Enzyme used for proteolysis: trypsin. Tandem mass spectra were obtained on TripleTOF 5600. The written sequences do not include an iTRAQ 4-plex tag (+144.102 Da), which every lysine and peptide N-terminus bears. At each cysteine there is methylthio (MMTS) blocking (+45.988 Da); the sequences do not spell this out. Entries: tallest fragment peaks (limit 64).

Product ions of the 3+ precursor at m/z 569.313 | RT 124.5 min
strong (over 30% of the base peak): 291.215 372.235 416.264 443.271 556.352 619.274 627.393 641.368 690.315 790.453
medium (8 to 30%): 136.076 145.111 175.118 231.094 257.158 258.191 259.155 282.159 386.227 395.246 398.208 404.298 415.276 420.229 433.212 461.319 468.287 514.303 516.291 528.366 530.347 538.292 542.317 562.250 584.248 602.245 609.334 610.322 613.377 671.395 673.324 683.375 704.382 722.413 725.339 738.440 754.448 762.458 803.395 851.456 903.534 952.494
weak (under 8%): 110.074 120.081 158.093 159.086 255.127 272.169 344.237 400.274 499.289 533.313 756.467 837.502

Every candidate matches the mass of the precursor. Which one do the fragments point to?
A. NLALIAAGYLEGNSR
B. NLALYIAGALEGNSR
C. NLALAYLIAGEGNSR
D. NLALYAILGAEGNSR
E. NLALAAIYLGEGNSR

C
b and y ions matched: 7 for A, 9 for B, 13 for C, 11 for D and 9 for E.

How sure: confident
Peak assignments: {"b3": 443.271, "b4": 556.352, "b5": 627.393, "y7": 690.315, "y6": 619.274, "b2": 372.235, "b6": 790.453, "Imm-Y": 136.076, "y8": 803.395, "b1": 259.155, "y4": 433.212, "y1": 175.118, "a6": 762.458, "a3": 415.276, "y5": 562.250, "b7": 903.534, "y6-NH3": 602.245, "y1-NH3": 158.093, "a2": 344.237}
Looks chimeric with: LTGPQITELATYVR (3+, m/z 569.31): y4 538.292, y5 609.334, b5 641.368, y6 722.413, b6 754.448, y7 851.456